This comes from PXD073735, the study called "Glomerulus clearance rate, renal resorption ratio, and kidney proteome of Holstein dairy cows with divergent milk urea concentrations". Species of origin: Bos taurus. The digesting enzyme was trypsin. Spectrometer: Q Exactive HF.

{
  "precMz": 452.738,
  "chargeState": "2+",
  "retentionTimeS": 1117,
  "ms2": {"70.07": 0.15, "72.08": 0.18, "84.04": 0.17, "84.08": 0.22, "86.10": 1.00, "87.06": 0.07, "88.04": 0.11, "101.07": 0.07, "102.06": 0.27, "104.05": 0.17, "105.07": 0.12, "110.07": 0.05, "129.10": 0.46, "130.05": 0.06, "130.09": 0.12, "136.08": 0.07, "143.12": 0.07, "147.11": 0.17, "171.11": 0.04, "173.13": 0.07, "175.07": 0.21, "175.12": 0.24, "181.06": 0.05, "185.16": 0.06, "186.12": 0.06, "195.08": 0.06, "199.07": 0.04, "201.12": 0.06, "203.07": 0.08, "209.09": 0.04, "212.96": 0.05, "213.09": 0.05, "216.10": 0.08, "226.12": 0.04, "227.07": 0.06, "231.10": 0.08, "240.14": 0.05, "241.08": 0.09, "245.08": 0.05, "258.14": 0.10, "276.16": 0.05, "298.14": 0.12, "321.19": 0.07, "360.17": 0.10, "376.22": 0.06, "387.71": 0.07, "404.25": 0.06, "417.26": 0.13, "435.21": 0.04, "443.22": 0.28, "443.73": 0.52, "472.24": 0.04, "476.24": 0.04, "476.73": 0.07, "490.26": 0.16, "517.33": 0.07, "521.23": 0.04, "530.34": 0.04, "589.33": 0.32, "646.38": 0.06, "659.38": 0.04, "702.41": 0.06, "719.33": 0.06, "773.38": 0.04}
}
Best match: DSIVNTQK
How sure: high
Mods: none; Formula: C37H65N11O15; Intensity explained: 54%; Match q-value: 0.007; Precursor neutral mass: 903.461 Da; Order not shown by the fragments: D1-S2, T6-Q7
Annotation: 86.10 is imm L/I; 129.10 is y1-H2O+; 589.33 is y5+; 443.22 is VNTQ internal; 84.08 is imm K-NH3; 175.07 is a2+; 72.08 is imm V; 147.11 is y1+; 84.04 is imm Q-NH3; 490.26 is y4+; 298.14 is b3-H2O+; 130.09 is y1-NH3+; 88.04 is a1+; 258.14 is y2-NH3+; 203.07 is b2+; 216.10 is NT internal; 101.07 is imm Q; 173.13 is SI-CO internal; 87.06 is imm N; 376.22 is y3+; 702.41 is y6+; 201.12 is SI internal